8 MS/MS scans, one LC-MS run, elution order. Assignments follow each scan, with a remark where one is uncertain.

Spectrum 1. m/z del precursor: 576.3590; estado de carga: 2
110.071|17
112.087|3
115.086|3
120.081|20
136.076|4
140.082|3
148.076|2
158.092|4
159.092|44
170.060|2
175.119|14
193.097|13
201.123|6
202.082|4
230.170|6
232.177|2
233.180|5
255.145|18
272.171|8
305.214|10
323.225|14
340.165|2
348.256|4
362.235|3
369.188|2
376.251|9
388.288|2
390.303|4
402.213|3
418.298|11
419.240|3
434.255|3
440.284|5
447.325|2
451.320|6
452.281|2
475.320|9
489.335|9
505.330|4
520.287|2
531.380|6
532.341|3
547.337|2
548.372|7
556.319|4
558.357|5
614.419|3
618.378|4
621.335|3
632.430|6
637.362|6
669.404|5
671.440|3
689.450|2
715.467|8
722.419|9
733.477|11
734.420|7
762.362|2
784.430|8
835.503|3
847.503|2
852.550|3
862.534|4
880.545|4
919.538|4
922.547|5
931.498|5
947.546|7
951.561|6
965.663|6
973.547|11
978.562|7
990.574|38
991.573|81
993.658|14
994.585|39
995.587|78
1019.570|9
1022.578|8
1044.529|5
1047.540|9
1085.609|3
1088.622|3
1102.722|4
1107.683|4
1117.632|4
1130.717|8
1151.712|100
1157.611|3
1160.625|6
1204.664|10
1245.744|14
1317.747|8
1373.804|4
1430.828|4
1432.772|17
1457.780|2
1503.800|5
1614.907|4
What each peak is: 175.119 (y1 +R); 272.171 (y2 +P); 419.240 (y3 +F); 520.287 (y4 +T); 621.335 (y5 +T); 734.420 (y6 +L); 418.298 (b1 +(+304.21)-L); 531.380 (b2 +L); 632.430 (b3 +T); 733.477 (b4 +T); 880.545 (b5 +F); 158.092 (y1-NH3); 255.145 (y2-NH3); 402.213 (y3-NH3); 614.419 (b3-H2O); 715.467 (b4-H2O); 862.534 (b5-H2O); 390.303 (a1); 852.550 (a5); 1151.712 (parent); 112.087 (imm. R-NH3); 120.081 (imm. F); 305.214 (tag ion)
Candidate sequences:
1) (+304.21)-LLTTFPR (0.70)
2) (+304.21)-LLTTPFR (0.05)
3) another sequence or form (0.25)

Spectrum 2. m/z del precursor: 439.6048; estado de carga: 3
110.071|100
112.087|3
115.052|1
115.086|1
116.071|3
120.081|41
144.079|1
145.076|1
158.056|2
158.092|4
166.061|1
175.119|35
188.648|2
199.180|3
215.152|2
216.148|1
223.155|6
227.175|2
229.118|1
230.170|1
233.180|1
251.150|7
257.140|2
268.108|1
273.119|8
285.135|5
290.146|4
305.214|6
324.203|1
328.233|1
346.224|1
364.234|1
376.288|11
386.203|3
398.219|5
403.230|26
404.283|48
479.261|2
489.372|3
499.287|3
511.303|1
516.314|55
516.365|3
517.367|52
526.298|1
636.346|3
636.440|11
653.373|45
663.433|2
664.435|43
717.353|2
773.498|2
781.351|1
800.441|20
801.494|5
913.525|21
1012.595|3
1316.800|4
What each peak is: 175.119 (y1 +R); 290.146 (y2 +D); 403.230 (y3 +L); 516.314 (y4 +L); 653.373 (y5 +H); 800.441 (y6 +F); 913.525 (y7 +L); 404.283 (b1 +(+304.21)-V); 517.367 (b2 +L); 664.435 (b3 +F); 801.494 (b4 +H); 158.092 (y1-NH3); 273.119 (y2-NH3); 386.203 (y3-NH3); 499.287 (y4-NH3); 636.346 (y5-NH3); 376.288 (a1); 489.372 (a2); 636.440 (a3); 773.498 (a4); 1316.800 (parent); 199.180 (int. LL-CO); 223.155 (int. HL-CO); 227.175 (int. LL); 229.118 (int. LD); 251.150 (int. HL); 257.140 (int. FH-CO); 285.135 (int. FH); 364.234 (int. HLL); 398.219 (int. LFH); 479.261 (int. HLLD); 511.303 (int. LFHL); 110.071 (imm. H); 112.087 (imm. R-NH3); 120.081 (imm. F); 305.214 (tag ion)
Candidate sequences:
1) (+304.21)-VLFHLLDR (0.99)
Mods: a TMTpro tag on the N-terminus
Calculated monoisotopic mass: 1315.7937 Da
Cleavages seen: 7 of 7

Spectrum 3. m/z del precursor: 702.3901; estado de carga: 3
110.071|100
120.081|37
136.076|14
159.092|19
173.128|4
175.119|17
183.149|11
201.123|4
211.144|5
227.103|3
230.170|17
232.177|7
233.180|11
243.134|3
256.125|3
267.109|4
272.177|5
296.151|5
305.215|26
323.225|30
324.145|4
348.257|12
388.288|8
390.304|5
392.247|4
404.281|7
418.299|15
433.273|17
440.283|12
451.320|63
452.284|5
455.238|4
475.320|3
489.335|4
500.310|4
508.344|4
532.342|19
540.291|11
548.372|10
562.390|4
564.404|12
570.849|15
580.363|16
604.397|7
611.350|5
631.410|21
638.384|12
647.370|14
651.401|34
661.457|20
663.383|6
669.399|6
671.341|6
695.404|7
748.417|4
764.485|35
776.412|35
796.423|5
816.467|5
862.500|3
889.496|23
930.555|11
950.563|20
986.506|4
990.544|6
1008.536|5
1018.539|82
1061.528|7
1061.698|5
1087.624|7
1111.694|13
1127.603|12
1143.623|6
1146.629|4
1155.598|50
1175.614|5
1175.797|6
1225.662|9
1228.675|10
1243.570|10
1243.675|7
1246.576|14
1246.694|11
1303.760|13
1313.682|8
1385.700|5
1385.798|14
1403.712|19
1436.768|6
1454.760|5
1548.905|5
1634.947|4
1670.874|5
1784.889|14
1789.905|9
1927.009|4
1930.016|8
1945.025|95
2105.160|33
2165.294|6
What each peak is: 451.320 (y1 +K(+304.21)); 580.363 (y2 +E); 651.401 (y3 +A); 764.485 (y4 +I); 950.563 (y5 +W); 1087.624 (y6 +H); 433.273 (b1 +(+304.21)-Q); 532.342 (b2 +V); 647.370 (b3 +D); 776.412 (b4 +E); 889.496 (b5 +L); 1018.539 (b6 +E); 1155.598 (b7 +H); 671.341 (b8++ +W); 1454.760 (b9 +I); 748.417 (a4); 990.544 (a6); 1127.603 (a7); 2105.160 (parent); 110.071 (imm. H); 159.092 (imm. W); 305.215 (tag ion)
Candidate sequences:
1) (+304.21)-QVDELEHWIAEK(+304.21) (0.99)
Mods: a TMTpro tag on the N-terminus and a TMTpro tag on K12
Calculated monoisotopic mass: 2104.1450 Da
Cleavages seen: 11 of 11

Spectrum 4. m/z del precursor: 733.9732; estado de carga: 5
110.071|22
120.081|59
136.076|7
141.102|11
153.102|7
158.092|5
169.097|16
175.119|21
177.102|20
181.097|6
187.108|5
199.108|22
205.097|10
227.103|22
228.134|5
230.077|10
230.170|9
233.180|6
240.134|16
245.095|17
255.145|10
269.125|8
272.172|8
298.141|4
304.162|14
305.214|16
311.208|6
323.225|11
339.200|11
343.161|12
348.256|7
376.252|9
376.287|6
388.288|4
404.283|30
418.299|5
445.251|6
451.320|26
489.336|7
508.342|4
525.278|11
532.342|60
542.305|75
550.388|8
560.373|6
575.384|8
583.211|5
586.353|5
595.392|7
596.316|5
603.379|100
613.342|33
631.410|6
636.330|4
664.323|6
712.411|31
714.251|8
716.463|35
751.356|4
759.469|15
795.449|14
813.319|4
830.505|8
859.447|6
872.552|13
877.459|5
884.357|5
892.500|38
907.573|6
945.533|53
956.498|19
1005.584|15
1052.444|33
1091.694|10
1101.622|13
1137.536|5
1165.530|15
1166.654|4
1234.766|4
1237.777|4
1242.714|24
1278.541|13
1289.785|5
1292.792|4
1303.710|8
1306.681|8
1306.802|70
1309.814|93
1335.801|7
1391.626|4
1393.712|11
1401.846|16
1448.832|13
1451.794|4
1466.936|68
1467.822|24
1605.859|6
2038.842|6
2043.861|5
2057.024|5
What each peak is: 175.119 (y1 +R); 445.251 (y4 +GNV); 542.305 (y5 +P); 613.342 (y6 +A); 712.411 (y7 +V); 859.447 (y8 +M(+15.99)); 956.498 (y9 +P); 404.283 (b1 +(+304.21)-V); 532.342 (b2 +Q); 603.379 (b3 +A); 716.463 (b4 +L); 830.505 (b5 +N); 945.533 (b6 +D); 1101.622 (b8 +VG); 158.092 (y1-NH3); 525.278 (y5-NH3); 596.316 (y6-NH3); 795.449 (y8-CH4SO); 892.500 (y9-CH4SO); 1005.584 (y10-CH4SO); 1306.681 (y13-CH4SO); 1393.712 (y14-CH4SO); 2057.024 (y21-CH4SO); 586.353 (b3-NH3); 376.287 (a1); 575.384 (a3); 240.134 (int. PAA); 269.125 (int. PGN); 298.141 (int. APE); 339.200 (int. PAAV); 343.161 (int. LND); 110.071 (imm. H); 120.081 (imm. F); 305.214 (tag ion)
Candidate sequences:
1) (+304.21)-VQALNDVGFAPEPAAVMGHSGEDLPM(+15.99)VAPGNVR (0.90)
Mods: a TMTpro tag on the N-terminus and oxidation on M26
Calculated monoisotopic mass: 3664.8302 Da
Cleavages seen: 14 of 32
Probably co-isolated: (+304.21)-ALAAQLPLIPR, charge 2, m/z 733.97; its peaks: 272.172 (y2); 489.336 (b2); 560.373 (b3); 595.392 (y5); 631.410 (b4); 759.469 (b5); 872.552 (b6); 907.573 (y8); 1091.694 (y10)

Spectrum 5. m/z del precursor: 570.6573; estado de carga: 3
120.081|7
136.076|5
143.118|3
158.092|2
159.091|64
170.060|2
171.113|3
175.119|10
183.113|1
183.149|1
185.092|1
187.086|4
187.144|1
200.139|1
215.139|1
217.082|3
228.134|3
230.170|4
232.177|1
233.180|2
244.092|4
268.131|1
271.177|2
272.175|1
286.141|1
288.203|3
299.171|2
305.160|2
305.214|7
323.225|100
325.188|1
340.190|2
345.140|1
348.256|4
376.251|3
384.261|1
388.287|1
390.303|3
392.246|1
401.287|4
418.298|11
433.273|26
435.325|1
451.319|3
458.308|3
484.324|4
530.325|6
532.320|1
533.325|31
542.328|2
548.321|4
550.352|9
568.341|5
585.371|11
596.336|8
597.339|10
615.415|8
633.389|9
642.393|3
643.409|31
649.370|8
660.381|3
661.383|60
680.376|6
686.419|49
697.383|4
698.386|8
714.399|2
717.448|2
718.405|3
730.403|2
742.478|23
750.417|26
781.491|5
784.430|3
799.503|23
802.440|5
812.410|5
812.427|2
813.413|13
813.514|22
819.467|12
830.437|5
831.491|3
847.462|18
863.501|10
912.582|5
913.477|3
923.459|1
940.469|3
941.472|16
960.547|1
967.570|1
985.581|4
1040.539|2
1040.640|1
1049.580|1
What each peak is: 175.119 (y1 +R); 288.203 (y2 +L); 401.287 (y3 +L); 548.321 (y4 +M(+15.99)); 649.370 (y5 +T); 325.188 (y5++); 750.417 (y6 +T); 863.501 (y7 +L); 1049.580 (y8 +W); 418.298 (b1 +(+304.21)-L); 533.325 (b2 +D); 661.383 (b3 +Q); 847.462 (b4 +W); 960.547 (b5 +L); 158.092 (y1-NH3); 271.177 (y2-NH3); 384.261 (y3-NH3); 484.324 (y4-CH4SO); 585.371 (y5-CH4SO); 686.419 (y6-CH4SO); 799.503 (y7-CH4SO); 985.581 (y8-CH4SO); 830.437 (b4-NH3); 390.303 (a1); 633.389 (a3); 819.467 (a4); 159.091 (imm. W); 305.214 (tag ion)
Candidate sequences:
1) (+304.21)-LDQWLTTM(+15.99)LLR (0.99)
Mods: a TMTpro tag on the N-terminus and oxidation on M8
Calculated monoisotopic mass: 1708.9507 Da
Cleavages seen: 10 of 10

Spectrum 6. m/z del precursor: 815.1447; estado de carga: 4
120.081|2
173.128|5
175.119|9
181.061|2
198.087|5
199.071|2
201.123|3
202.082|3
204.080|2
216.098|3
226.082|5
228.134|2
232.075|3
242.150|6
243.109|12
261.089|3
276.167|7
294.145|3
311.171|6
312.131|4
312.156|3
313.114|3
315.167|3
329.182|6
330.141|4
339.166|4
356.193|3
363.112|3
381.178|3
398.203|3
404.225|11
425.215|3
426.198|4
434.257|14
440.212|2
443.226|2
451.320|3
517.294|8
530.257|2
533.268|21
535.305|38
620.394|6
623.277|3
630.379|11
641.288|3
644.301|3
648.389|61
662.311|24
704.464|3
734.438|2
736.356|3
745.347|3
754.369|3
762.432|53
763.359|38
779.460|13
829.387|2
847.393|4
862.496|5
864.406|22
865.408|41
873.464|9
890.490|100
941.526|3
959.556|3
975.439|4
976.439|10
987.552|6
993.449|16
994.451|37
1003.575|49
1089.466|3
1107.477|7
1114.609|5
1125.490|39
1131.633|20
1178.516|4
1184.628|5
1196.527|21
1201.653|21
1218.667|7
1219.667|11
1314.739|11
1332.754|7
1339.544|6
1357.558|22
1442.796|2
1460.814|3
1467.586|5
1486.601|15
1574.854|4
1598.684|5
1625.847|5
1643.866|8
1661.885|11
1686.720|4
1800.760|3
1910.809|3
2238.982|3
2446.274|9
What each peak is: 175.119 (y1 +R); 276.167 (y2 +T); 404.225 (y3 +Q); 533.268 (y4 +E); 662.311 (y5 +E); 763.359 (y6 +T); 864.406 (y7 +T); 993.449 (y8 +E); 434.257 (b1 +(+304.21)-E); 535.305 (b2 +T); 648.389 (b3 +L); 762.432 (b4 +N); 890.490 (b5 +Q); 1003.575 (b6 +L); 1131.633 (b7 +Q); 1218.667 (b8 +S); 644.301 (y5-H2O); 745.347 (y6-H2O); 975.439 (y8-H2O); 517.294 (b2-H2O); 630.379 (b3-H2O); 873.464 (b5-NH3); 1114.609 (b7-NH3); 1643.866 (b12-NH3); 620.394 (a3); 734.438 (a4); 862.496 (a5); 173.128 (int. SL-CO); 198.087 (int. QS-H2O); 201.123 (int. SL); 202.082 (int. NS); 204.080 (int. C(+57.02)A-CO); 216.098 (int. QS); 228.134 (int. LN); 232.075 (int. C(+57.02)A); 242.150 (int. QL); 243.109 (int. NQ); 261.089 (int. ME); 311.171 (int. TLN-H2O); 312.131 (int. QNS-H2O); 315.167 (int. NSL); 329.182 (int. TLN); 330.141 (int. QNS); 356.193 (int. LNQ); 363.112 (int. C(+57.02)AM); 443.226 (int. SLQN)
Candidate sequences:
1) (+304.21)-ETLNQLQSLQNSLEC(+57.02)AMETTEEQTR (0.99)
Mods: a TMTpro tag on the N-terminus and carbamidomethylation on C15
Calculated monoisotopic mass: 3256.5512 Da
Cleavages seen: 16 of 24
Species: Rattus norvegicus

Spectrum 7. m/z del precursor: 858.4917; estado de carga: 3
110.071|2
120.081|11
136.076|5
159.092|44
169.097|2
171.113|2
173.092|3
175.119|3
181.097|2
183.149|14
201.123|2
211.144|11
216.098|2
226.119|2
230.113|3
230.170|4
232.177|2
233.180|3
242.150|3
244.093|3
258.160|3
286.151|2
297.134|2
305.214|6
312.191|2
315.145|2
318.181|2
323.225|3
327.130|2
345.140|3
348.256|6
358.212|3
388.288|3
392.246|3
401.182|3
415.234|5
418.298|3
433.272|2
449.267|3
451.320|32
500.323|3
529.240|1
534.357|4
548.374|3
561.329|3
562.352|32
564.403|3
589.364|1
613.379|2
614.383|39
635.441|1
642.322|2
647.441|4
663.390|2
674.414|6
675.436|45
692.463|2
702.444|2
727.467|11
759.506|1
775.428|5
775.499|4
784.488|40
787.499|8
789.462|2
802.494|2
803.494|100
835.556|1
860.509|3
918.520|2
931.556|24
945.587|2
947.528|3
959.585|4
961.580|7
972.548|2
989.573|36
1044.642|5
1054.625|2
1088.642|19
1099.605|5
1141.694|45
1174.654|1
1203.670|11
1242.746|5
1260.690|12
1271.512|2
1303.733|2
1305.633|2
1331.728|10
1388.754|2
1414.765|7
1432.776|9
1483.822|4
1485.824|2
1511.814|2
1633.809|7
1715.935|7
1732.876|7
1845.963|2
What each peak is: 451.320 (y1 +K(+304.21)); 614.383 (y2 +Y); 727.467 (y3 +L); 784.488 (y4 +G); 931.556 (y5 +F); 1044.642 (y6 +L); 1141.694 (y7 +P); 1242.746 (y8 +T); 1485.824 (y11 +DGA); 392.246 (b1 +(+304.21)-S); 449.267 (b2 +G); 562.352 (b3 +L); 675.436 (b4 +I); 803.494 (b5 +Q); 989.573 (b6 +W); 1088.642 (b7 +V); 1203.670 (b8 +D); 1260.690 (b9 +G); 1331.728 (b10 +A); 1432.776 (b11 +T); 972.548 (b6-NH3); 1414.765 (b11-H2O); 1511.814 (b12-H2O); 534.357 (a3); 647.441 (a4); 775.499 (a5); 961.580 (a6); 1303.733 (a10); 171.113 (int. GL); 173.092 (int. AT); 183.149 (int. PL-CO); 211.144 (int. PL); 230.113 (int. GAT); 242.150 (int. IQ); 244.093 (int. DGA); 312.191 (int. TPL); 315.145 (int. QW); 318.181 (int. LFG); 345.140 (int. DGAT); 358.212 (int. PLF); 401.182 (int. WVD); 415.234 (int. PLFG); 529.240 (int. QWVD); 120.081 (imm. F); 136.076 (imm. Y); 159.092 (imm. W); 305.214 (tag ion)
Candidate sequences:
1) (+304.21)-SGLIQWVDGATPLFGLYK(+304.21) (0.99)
Mods: a TMTpro tag on the N-terminus and a TMTpro tag on K18
Calculated monoisotopic mass: 2572.4550 Da
Cleavages seen: 17 of 17

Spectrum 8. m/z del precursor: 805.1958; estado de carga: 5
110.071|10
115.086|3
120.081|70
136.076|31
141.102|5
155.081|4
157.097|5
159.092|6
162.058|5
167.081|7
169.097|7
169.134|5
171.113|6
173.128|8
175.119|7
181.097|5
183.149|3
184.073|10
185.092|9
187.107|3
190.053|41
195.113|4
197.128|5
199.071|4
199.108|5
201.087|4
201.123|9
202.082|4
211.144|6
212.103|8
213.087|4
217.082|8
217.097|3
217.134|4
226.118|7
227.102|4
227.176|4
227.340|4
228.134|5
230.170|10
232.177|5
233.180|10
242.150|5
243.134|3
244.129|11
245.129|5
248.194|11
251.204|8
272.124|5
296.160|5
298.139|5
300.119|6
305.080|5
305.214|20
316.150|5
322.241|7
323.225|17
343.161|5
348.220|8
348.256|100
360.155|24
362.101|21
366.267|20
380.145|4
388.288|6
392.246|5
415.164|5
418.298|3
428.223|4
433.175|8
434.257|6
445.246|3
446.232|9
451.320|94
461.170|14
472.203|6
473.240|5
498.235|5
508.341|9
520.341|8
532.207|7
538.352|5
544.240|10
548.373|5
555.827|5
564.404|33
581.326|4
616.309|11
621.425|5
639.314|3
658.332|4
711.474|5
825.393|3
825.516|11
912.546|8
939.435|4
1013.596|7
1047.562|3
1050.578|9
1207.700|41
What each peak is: 451.320 (y1 +K(+304.21)); 564.404 (y2 +L); 711.474 (y3 +F); 825.516 (y5 +GG); 912.546 (y6 +S); 1013.596 (y7 +T); 555.827 (y8++ +P); 1207.700 (y9 +P); 190.053 (b1 +(+42.01)-M(+15.99)); 305.080 (b2 +D); 362.101 (b3 +G); 461.170 (b4 +V); 532.207 (b5 +A); 162.058 (a1); 433.175 (a4); 184.073 (int. SGG-H2O); 202.082 (int. SGG); 228.134 (int. GVA); 272.124 (int. DGV); 296.160 (int. PPT); 298.139 (int. VSE-H2O); 316.150 (int. VSE); 343.161 (int. DGVA); 360.155 (int. PFD); 380.145 (int. SEY); 473.240 (int. PFDL); 544.240 (int. PSPFD); 120.081 (imm. F); 136.076 (imm. Y); 305.214 (tag ion)
Candidate sequences:
1) (+42.01)-M(+15.99)DGVAEFSEYVSETVDVPSPFDLLEPPTSGGFLK(+304.21) (0.90)
Mods: acetylation on the N-terminus, oxidation on M1 and a TMTpro tag on K34
Calculated monoisotopic mass: 4020.9403 Da
Cleavages seen: 13 of 33

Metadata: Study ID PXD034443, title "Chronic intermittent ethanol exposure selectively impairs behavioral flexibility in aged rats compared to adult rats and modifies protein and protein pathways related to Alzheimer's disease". The specimen is from Rattus norvegicus. Sample details: material: hippocampus; time: aged (70 weeks old at start); tmt mix: ethanol gavage and water gavage rats; fraction: 21. The protease here was trypsin. Spectra were acquired on Q Exactive HF.